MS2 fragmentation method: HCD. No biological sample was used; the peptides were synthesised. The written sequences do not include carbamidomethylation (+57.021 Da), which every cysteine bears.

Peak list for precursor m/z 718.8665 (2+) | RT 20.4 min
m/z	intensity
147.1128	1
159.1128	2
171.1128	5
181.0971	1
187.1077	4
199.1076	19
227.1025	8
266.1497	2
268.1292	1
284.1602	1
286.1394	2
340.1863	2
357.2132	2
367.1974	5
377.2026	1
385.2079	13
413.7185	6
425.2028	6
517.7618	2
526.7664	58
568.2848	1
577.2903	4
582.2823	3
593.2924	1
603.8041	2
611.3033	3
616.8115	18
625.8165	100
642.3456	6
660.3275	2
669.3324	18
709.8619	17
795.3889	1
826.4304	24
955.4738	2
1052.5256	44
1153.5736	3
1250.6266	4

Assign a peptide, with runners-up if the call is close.
VSPTPEPSPPATEK
P(correct): 99%
Competing matches: none

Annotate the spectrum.
625.8165 y12^2
526.7664 y10^2
1052.5256 y10
826.4304 y8
199.1076 int. PT
669.3324 y13^2
616.8115 y12-18^2
709.8619 parent-18^2
385.2079 b4
227.1025 int. PE
642.3456 y6
413.7185 y8^2
425.2028 int. PTPE
367.1974 b4-18
171.1128 int. PT-28
577.2903 y11^2
1250.6266 y12
187.1077 b2
611.3033 b6
1153.5736 y11
266.1497 b3-18
286.1394 int. SPT
660.3275 y13-18^2
955.4738 y9
357.2132 a4
517.7618 y10-18^2
159.1128 a2
568.2848 y11-18^2
181.0971 int. PT-18
593.2924 b6-18
795.3889 b8
377.2026 y3
268.1292 int. SPT-18
284.1602 b3
147.1128 y1

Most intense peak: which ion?
For m/z 625.8165, the assignment is y12^2: the last 12 residues (PTPEPSPPATEK), charge 2+.

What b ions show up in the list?
b2, b3, b4, b6 and b8.

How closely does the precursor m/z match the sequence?
The computed m/z is 718.8670; the error is therefore -0.7 ppm.